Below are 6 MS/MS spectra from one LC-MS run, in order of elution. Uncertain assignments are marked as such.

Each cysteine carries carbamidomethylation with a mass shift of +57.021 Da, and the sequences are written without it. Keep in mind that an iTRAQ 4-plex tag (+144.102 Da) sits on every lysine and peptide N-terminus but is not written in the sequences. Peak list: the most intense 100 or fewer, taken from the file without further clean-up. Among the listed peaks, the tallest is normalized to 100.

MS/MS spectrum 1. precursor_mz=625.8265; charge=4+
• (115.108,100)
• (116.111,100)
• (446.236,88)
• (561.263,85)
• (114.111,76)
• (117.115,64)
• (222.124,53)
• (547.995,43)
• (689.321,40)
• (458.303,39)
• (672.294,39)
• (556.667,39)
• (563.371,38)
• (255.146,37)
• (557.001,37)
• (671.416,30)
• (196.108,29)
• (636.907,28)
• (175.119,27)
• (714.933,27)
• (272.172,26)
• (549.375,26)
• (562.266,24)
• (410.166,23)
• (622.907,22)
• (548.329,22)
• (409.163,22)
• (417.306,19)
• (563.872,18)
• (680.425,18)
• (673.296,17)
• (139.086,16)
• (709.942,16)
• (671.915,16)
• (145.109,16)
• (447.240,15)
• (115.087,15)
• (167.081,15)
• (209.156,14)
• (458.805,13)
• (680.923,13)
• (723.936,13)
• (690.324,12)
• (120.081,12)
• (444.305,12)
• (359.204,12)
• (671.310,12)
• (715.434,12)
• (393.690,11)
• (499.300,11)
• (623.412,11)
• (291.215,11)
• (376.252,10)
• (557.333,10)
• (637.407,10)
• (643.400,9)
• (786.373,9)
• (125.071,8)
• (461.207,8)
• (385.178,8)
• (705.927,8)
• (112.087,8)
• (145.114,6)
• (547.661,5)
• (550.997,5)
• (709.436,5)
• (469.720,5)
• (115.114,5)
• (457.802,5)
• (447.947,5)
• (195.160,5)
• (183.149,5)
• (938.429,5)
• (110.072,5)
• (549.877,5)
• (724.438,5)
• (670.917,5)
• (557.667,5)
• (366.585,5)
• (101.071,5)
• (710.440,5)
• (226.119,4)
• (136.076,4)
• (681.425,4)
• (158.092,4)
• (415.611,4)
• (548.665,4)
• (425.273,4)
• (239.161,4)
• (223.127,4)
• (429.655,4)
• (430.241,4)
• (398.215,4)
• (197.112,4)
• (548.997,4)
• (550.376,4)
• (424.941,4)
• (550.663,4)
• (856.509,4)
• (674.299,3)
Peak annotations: y(1) +R 175.12; y(2) +P 272.17; y(3) +S 359.20; y(4) +S 446.24; y(5) +D 561.26; y(6) +Q 689.32; y(7) +P 786.37; y(7)++ 393.69; b(1) +K 417.31; b(1)++ 209.16; b(3) +PE 643.40; b(4)++ +K 458.30; b(6)++ +PL 563.37; b(7)++ +F 636.91; b(7)+++ 424.94; b(8)++ +S 680.43; b(9)++ +S 723.94; y(1)-NH3 158.09; y(2)-NH3 255.15; y(6)-H2O 671.31; y(6)-NH3 672.29; y(7)-NH3++ 385.18; b(8)-H2O++ 671.42; b(9)-H2O++ 714.93; internal PQ 226.12; internal PEK 499.30; internal PEKPL 709.44; internal PEKPLF 856.51; immonium Q 101.07; immonium R-NH3 112.09; immonium F 120.08; tag ion 145.11; tag reporter 114.11; tag reporter 115.11; tag reporter 115.11; tag reporter 116.11; tag reporter 117.12; b(7)+++ isotope 425.27; y(4) isotope 447.24; b(4)++ isotope 458.81; y(5) isotope 562.27; b(6)++ isotope 563.87; b(7)++ isotope 637.41; b(8)-H2O++ isotope 671.92; y(6)-NH3 isotope 673.30; y(6)-NH3 2nd isotope 674.30; b(8)++ isotope 680.92; b(8)++ 2nd isotope 681.43; y(6) isotope 690.32; internal PEKPL isotope 710.44; b(9)-H2O++ isotope 715.43; b(9)++ isotope 724.44
Likeliest peptide: KPEKPLFSSTS[Phospho]PQDSSPR, 0.65 or KPEKPLFSS[Phospho]TSPQDSSPR, 0.15 or KPEKPLFS[Phospho]STSPQDSSPR, 0.10 or KPEKPLFSST[Phospho]SPQDSSPR, 0.10

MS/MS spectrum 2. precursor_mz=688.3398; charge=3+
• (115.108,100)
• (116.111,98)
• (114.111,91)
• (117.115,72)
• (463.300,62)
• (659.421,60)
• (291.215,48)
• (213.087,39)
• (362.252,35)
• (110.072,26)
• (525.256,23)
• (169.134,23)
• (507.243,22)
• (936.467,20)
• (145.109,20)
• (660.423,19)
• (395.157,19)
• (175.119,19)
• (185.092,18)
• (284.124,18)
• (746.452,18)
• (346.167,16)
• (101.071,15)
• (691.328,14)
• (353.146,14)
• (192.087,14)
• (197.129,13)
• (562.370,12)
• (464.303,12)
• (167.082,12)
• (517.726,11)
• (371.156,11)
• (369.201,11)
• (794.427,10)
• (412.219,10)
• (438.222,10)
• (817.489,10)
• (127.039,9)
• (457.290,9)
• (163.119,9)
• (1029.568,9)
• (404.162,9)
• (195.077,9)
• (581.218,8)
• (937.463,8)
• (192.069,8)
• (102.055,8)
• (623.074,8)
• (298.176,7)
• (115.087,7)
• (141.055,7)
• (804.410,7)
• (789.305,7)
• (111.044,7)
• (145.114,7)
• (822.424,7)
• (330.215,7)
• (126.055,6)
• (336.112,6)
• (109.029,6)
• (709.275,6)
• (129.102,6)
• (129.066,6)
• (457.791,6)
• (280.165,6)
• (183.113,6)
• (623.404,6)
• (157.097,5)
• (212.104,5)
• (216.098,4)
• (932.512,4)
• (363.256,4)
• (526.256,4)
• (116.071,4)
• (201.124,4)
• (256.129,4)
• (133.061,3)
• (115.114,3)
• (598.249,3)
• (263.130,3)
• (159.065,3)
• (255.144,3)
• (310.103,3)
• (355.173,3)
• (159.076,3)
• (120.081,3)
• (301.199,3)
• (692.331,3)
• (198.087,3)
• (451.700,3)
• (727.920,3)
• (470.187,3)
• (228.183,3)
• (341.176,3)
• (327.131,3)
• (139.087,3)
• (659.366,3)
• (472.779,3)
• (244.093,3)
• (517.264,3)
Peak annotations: y(1) +K 291.22; y(2) +A 362.25; y(3) +T 463.30; y(4) +V 562.37; y(5) +P 659.42; y(5)++ 330.22; y(6) +S 746.45; y(7) +A 817.49; y(8) +D 932.51; y(9) +P 1029.57; b(2) +SH 369.20; b(6)++ 404.16; b(8)++ +LN 517.73; b(3)-H3PO4 438.22; b(4)-H3PO4 525.26; b(4)-H3PO4++ 263.13; b(6)-H2O 789.31; b(6)-H3PO4++ 355.17; b(6)-H2O++ 395.16; b(7)-H3PO4 822.42; b(7)-H2O++ 451.70; b(8)-H3PO4 936.47; b(9)-H3PO4++ 517.26; internal SP-CO 157.10; internal AS 159.08; internal SP-H2O 167.08; internal PV-CO 169.13; internal SL-H2O 183.11; internal SP 185.09; internal PV 197.13; internal SL 201.12; internal NP 212.10; internal PD 213.09; internal ASP 256.13; internal PSL-H2O 280.17; internal PDA 284.12; internal PSL 298.18; internal NPD 327.13; internal PDAS 371.16; internal PSLN 412.22; immonium H 110.07; tag ion 145.11; tag reporter 114.11; tag reporter 115.11; tag reporter 115.11; tag reporter 116.11; tag reporter 117.12; y(2) isotope 363.26; y(3) isotope 464.30; b(4)-H3PO4 isotope 526.26; y(5) isotope 660.42; b(8)-H3PO4 isotope 937.46
Likeliest peptide: SHS[Phospho]SPSLNPDASPVTAK, 0.55 or SHSS[Phospho]PSLNPDASPVTAK, 0.45

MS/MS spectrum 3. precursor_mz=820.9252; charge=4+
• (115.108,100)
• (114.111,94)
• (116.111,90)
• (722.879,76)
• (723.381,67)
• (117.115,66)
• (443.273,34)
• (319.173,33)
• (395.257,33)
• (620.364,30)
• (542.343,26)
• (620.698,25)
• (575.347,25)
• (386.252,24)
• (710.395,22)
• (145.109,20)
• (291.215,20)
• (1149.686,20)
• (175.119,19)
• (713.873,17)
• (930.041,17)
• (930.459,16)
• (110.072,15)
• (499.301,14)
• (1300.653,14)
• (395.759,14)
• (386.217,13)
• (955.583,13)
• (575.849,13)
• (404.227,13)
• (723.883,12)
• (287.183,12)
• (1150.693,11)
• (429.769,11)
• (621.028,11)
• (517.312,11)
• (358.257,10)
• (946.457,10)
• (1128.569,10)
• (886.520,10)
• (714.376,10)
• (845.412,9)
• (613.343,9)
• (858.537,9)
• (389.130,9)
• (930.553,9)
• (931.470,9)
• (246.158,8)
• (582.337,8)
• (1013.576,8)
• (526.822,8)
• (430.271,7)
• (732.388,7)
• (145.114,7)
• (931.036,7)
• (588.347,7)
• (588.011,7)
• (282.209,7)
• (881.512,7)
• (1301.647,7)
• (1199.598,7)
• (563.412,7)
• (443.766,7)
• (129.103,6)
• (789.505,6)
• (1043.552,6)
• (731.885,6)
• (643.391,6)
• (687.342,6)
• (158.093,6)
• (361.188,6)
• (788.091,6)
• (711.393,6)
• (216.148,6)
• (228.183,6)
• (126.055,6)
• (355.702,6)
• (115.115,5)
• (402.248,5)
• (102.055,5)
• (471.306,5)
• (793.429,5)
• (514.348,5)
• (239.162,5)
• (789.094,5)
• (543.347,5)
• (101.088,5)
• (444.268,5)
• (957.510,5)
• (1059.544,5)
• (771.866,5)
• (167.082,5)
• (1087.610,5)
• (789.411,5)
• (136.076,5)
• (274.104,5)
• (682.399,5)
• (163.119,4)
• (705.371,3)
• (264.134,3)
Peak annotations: y(1) +K 291.22; y(2) +K 563.41; y(2)++ 282.21; y(4) +PE 789.51; y(4)++ 395.26; b(1) +A 216.15; b(2) +A 287.18; b(3) +V 386.25; b(4) +G 443.27; b(5) +V 542.34; b(6) +T 643.39; y(5)-H3PO4 858.54; y(5)-H3PO4++ 429.77; y(6)-H3PO4 955.58; y(7)-H3PO4++ 526.82; y(8)-H3PO4 1149.69; y(8)-H3PO4++ 575.35; y(12)-H3PO4++ 881.51; y(13)-H3PO4++ 930.04; b(7)-H2O 682.40; a(3) 358.26; a(5) 514.35; internal KEP 499.30; internal PNKE 613.34; internal PPNKE 710.40; immonium E 102.06; tag ion 145.11; tag reporter 114.11; tag reporter 115.11; tag reporter 115.12; tag reporter 116.11; tag reporter 117.12; y(4)++ isotope 395.76; y(5)-H3PO4++ isotope 430.27; b(5) isotope 543.35; y(8)-H3PO4++ isotope 575.85; internal PPNKE isotope 711.39; y(8)-H3PO4 isotope 1150.69
Likeliest peptide: AAVGVTGNDITT[Phospho]PPNKEPPPS[Phospho]PEKK, 0.80 or AAVGVTGNDIT[Phospho]TPPNKEPPPS[Phospho]PEKK, 0.15

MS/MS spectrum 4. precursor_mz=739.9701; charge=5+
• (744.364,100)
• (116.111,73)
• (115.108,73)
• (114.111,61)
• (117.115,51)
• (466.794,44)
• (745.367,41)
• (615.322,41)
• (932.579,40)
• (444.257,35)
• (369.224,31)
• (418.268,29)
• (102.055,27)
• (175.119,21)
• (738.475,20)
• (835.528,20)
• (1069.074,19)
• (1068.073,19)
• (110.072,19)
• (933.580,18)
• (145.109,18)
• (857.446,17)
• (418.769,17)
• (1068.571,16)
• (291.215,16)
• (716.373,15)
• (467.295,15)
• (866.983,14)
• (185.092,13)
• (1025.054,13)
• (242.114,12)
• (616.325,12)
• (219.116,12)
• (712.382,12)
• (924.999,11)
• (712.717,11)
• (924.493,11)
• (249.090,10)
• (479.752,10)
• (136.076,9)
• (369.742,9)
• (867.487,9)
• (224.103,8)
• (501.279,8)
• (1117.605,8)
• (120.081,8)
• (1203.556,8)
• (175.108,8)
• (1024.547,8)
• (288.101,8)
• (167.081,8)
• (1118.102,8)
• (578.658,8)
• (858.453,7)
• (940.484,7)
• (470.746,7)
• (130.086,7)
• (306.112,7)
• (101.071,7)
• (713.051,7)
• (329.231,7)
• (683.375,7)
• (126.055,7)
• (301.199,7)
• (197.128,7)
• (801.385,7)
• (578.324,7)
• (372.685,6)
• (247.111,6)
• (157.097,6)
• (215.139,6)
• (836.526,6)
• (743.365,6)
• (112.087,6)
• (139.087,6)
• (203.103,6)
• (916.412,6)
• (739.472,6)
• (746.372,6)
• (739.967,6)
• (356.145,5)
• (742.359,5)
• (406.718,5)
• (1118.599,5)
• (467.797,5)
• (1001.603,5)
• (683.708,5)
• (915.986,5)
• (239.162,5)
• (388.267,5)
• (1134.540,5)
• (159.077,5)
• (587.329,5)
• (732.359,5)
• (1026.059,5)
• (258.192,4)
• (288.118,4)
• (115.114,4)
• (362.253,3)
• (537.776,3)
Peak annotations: y(1) +R 175.12; y(3) +PP 369.22; y(5)++ +PK 369.74; y(6) +P 835.53; y(6)++ 418.27; y(7) +P 932.58; y(7)++ 466.79; b(1) +I 258.19; b(2) +A 329.23; b(3) +D 444.26; b(4) +G 501.28; b(5) +N 615.32; b(6) +E 744.36; b(7) +I 857.45; y(8)-H3PO4 1001.60; y(13)-H3PO4++ 866.98; y(14)-H3PO4++ 924.49; y(16)-H3PO4++ 1024.55; y(17)-H3PO4++ 1068.07; y(18)-H3PO4++ 1117.61; b(8)-H2O 940.48; a(5) 587.33; a(6) 716.37; p^5 739.97; internal TG 159.08; internal TT-CO 175.11; internal TT-H2O 185.09; internal IT-H2O 197.13; internal TT 203.10; internal IT 215.14; internal M[Oxidation]V-CO 219.12; internal M[Oxidation]V 247.11; internal TM[Oxidation] 249.09; internal GTM[Oxidation]-H2O 288.10; internal GTM[Oxidation] 306.11; immonium Q 101.07; immonium E 102.06; immonium R-NH3 112.09; tag ion 145.11; tag reporter 114.11; tag reporter 115.11; tag reporter 115.11; tag reporter 116.11; tag reporter 117.12; y(6)++ isotope 418.77; y(7)++ isotope 467.30; y(7)++ 2nd isotope 467.80; b(5) isotope 616.33; b(6) isotope 745.37; b(6) 2nd isotope 746.37; y(6) isotope 836.53; b(7) isotope 858.45; y(13)-H3PO4++ isotope 867.49; y(14)-H3PO4++ isotope 925.00; y(7) isotope 933.58; y(16)-H3PO4++ isotope 1025.05; y(17)-H3PO4++ isotope 1068.57; y(17)-H3PO4++ 2nd isotope 1069.07; y(18)-H3PO4++ isotope 1118.10; y(18)-H3PO4++ 2nd isotope 1118.60
Likeliest peptide: IADGNEITTGTM[Oxidation]VSSIDSEKQDS[Phospho]PPPKPPR, 0.98

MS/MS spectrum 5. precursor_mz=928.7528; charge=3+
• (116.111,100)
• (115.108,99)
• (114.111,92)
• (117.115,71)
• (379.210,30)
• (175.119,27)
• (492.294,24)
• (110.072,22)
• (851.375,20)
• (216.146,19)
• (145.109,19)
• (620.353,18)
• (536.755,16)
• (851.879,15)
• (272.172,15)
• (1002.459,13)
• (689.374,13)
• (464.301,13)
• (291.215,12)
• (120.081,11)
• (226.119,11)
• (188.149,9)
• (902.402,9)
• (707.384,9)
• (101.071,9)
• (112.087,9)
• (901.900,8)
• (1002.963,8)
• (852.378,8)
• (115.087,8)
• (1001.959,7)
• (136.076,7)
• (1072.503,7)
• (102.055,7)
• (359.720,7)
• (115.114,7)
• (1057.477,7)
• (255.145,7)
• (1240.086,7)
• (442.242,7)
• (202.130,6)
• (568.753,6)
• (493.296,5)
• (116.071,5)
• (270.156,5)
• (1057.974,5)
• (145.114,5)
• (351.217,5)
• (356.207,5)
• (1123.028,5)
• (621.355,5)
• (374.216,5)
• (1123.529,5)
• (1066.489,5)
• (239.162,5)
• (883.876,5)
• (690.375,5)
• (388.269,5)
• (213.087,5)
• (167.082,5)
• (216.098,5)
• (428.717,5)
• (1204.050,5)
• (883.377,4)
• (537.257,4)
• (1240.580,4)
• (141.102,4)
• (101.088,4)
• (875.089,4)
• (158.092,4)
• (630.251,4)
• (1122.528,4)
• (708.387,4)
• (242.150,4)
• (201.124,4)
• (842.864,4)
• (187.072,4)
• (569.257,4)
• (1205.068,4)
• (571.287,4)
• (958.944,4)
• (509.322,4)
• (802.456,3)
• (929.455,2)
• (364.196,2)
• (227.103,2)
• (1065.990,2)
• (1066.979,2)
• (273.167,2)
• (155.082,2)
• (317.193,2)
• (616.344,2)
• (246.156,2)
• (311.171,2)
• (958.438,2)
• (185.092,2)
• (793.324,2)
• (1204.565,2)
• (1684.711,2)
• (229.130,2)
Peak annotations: y(1) +R 175.12; y(2) +P 272.17; y(9)++ 568.75; b(1) +A 216.15; b(2) +Y 379.21; b(3) +L 492.29; b(4) +Q 620.35; b(5) +S 707.38; y(1)-NH3 158.09; y(2)-NH3 255.15; y(4)-CH4SO 442.24; y(5)-CH4SO 571.29; y(9)-CH4SO 1072.50; y(9)-CH4SO++ 536.76; y(15)-H3PO4++ 883.38; b(5)-H2O 689.37; b(6)-H2O 802.46; a(1) 188.15; a(2) 351.22; a(3) 464.30; immonium Q 101.07; immonium E 102.06; immonium R-NH3 112.09; immonium Y 136.08; tag ion 145.11; tag reporter 114.11; tag reporter 115.11; tag reporter 115.11; tag reporter 116.11; tag reporter 117.12; b(3) isotope 493.30; y(9)-CH4SO++ isotope 537.26; y(9)++ isotope 569.26; b(4) isotope 621.36; b(5)-H2O isotope 690.38; b(5) isotope 708.39; y(15)-H3PO4++ isotope 883.88
Likeliest peptide: AYLQSITPQGYS[Phospho]DSEERESM[Oxidation]PR, 0.70 or AYLQSIT[Phospho]PQGYSDSEERESM[Oxidation]PR, 0.10 or AYLQSITPQGYSDSEERES[Phospho]M[Oxidation]PR, 0.05

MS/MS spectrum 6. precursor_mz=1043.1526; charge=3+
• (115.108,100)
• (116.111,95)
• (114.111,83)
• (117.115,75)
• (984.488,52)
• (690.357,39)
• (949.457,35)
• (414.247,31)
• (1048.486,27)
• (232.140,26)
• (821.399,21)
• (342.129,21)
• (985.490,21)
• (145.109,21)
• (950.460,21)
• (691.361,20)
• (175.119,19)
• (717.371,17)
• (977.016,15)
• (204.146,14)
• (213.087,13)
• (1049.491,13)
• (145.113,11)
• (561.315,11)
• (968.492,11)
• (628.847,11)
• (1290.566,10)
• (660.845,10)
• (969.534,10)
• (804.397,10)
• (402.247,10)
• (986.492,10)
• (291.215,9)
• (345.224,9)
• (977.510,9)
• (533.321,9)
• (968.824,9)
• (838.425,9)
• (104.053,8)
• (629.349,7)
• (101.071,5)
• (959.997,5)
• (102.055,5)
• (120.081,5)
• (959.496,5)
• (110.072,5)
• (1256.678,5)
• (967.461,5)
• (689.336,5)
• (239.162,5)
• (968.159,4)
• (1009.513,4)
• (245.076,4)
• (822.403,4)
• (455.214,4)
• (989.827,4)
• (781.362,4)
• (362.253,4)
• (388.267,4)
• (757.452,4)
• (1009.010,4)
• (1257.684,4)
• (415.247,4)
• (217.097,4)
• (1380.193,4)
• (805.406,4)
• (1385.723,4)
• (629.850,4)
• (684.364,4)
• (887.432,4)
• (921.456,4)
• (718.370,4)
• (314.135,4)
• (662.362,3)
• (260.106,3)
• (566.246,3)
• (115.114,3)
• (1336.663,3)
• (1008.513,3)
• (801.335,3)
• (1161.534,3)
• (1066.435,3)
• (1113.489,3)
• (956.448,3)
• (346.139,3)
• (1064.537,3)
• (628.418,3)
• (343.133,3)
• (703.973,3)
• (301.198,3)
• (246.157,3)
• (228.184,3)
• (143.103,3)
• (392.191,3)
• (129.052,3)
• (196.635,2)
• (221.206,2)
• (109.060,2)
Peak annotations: y(1) +R 175.12; y(2) +A 246.16; y(6) 781.36; b(1) +S 232.14; b(2) +L 345.22; y(3)-NH3 392.19; y(6)-CH4SO 717.37; y(7)-CH4SO 804.40; b(3)-H3PO4 414.25; b(4)-H3PO4 561.32; b(5)-H3PO4 690.36; b(6)-H3PO4 821.40; b(7)-H3PO4 949.46; b(9)-H3PO4 1161.53; b(10)-H3PO4 1290.57; b(14)-H3PO4++ 959.50; b(15)-NH3++ 1048.49; a(1) 204.15; internal PD 213.09; internal DE 245.08; internal MQ 260.11; internal PDE 342.13; internal EK 402.25; internal PDEL 455.21; immonium Q 101.07; immonium E 102.06; immonium M 104.05; immonium F 120.08; tag ion 145.11; tag reporter 114.11; tag reporter 115.11; tag reporter 115.11; tag reporter 116.11; tag reporter 117.12; internal PDE isotope 343.13; b(3)-H3PO4 isotope 415.25; b(5)-H3PO4 isotope 691.36; y(6)-CH4SO isotope 718.37; y(7)-CH4SO isotope 805.41; b(6)-H3PO4 isotope 822.40; b(7)-H3PO4 isotope 950.46; b(14)-H3PO4++ isotope 960.00
Likeliest peptide: SLS[Phospho]FEMQPDELLEKPM[Oxidation]SPM[Oxidation]QYAR, 0.99

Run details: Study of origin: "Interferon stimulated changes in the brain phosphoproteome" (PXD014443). The sample originates from Mus musculus. Experimental condition: material: primary astrocytes; extract: singly phosphorylated peptides; fraction: 2. The protease here was trypsin. Acquisition was done on Q Exactive.